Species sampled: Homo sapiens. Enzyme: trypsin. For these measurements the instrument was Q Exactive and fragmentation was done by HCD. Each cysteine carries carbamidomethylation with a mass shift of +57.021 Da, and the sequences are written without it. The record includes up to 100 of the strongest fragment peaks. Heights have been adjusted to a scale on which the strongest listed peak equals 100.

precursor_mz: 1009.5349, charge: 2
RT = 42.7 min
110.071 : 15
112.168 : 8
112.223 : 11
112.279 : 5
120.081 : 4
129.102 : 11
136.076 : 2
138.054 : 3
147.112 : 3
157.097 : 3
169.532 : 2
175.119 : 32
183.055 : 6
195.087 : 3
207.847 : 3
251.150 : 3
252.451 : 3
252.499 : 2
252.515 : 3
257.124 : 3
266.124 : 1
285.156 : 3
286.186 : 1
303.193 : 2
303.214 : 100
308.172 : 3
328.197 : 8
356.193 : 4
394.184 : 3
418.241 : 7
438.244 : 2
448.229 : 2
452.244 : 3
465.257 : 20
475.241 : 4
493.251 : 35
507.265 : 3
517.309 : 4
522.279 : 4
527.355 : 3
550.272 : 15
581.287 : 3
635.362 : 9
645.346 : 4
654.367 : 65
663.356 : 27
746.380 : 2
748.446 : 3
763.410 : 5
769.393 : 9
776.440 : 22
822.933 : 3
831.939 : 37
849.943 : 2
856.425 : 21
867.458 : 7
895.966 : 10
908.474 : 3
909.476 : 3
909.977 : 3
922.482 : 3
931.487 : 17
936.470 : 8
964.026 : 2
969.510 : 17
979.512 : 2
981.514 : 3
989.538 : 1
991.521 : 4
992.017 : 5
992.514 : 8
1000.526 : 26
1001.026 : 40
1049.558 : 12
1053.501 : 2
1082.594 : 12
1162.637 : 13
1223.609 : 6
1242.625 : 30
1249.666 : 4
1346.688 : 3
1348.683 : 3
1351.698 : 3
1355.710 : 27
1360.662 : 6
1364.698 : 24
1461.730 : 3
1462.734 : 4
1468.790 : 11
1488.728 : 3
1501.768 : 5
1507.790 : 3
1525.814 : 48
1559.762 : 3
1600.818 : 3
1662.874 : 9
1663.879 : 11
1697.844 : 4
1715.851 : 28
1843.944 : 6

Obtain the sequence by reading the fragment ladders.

The neutral mass calculated from the precursor m/z 1009.5349 and charge 2+ is 2017.055 Da.

y series, C-terminal residue first, counted from water plus a proton (19.018):
y1 175.119: +156.101 = R
y2 303.214: +128.095 = K
y3 418.241: +115.027 = D
y4 517.309: +99.068 = V
y5 654.367: +137.058 = H
y6 769.393: +115.026 = D
y7 856.425: +87.032 = S
y8 969.510: +113.085 = L/I
y9 1082.594: +113.084 = L/I
y10 1242.625: +160.031 = C(+57.02)
y11 1355.710: +113.085 = L/I
y12 1468.790: +113.080 = L/I
y13 1525.814: +57.024 = G
y14 1662.874: +137.060 = H
Beyond the last y ion, up to the whole peptide (MH+): 355.19 = a stretch of undetermined residues

b ladder, read from the N-terminal end, beginning with a proton (1.007):
b(n) 157.097: +156.090 = tentatively R, or G + V, order unknown
b(n) 285.156: +128.059 = tentatively Q, or A + G, order unknown
b(n) 356.193: +71.037 = A
b(n) 493.251: +137.058 = H
b(n) 550.272: +57.021 = G
b(n) 663.356: +113.084 = L/I
b(n) 776.440: +113.084 = L/I
b(n) 936.470: +160.030 = C(+57.02)
b(n) 1049.558: +113.088 = L/I
b(n) 1162.637: +113.079 = L/I
b(n) 1249.666: +87.029 = S
b(n) 1364.698: +115.032 = D
b(n) 1501.768: +137.070 = H
b(n) 1600.818: +99.050 = V
b(n) 1715.851: +115.033 = D
b(n) 1843.944: +128.093 = K
Spacing between the final b ion and MH+ minus water: 156.11 = R

What the steps support is [156.090][128.059]AHGLLCLLSDHVDKR; they leave the rest open. I and L are not distinguished.

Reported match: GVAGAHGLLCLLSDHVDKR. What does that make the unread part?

GV weighs 156.090, for the gap of 156.090.
AG weighs 128.059, for the gap of 128.059.
The peptide's calculated mass is 2017.053 Da.

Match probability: 99%
Peak identities:
- 303.214: y2
- 654.367: y5
- 1525.814: y13
- 1001.026: prec-NH3(2+)
- 831.939: y14(2+)
- 493.251: b6
- 175.119: y1
- 1242.625: y10
- 1715.851: b17
- 1355.710: y11
- 663.356: b8
- 1000.526: prec-H2O(2+)
- 1364.698: b14
- 776.440: b9
- 856.425: y7
- 465.257: a6
- 969.510: y8
- 931.487: y17(2+)
- 550.272: b7
- 110.071: imm(H)
- 1162.637: b12
- 1082.594: y9
- 1049.558: b11
- 129.102: a2
- 1468.790: y12
- 1663.879: y14+i
- 895.966: y16(2+)
- 1662.874: y14
- 635.362: a8
- 769.393: y6
- 936.470: b10
- 328.197: a5
- 418.241: y3
- 867.458: y15(2+)
- 1843.944: b18
- 763.410: y13(2+)
- 1501.768: b15
- 522.279: a7
- 475.241: b6-H2O
- 1697.844: b17-H2O
- 1249.666: b13
- 356.193: b5
- 645.346: b8-H2O
- 517.309: y4
- 748.446: a9
- 1600.818: b16
- 195.087: int HG
- 1507.790: y13-H2O
- 822.933: y14-H2O(2+)
- 157.097: b2
- 922.482: b18(2+)
- 909.476: a10+i
- 1346.688: b14-H2O
- 908.474: a10
- 285.156: b4
- 308.172: int HGL
- 286.186: y2-NH3
- 266.124: int GAH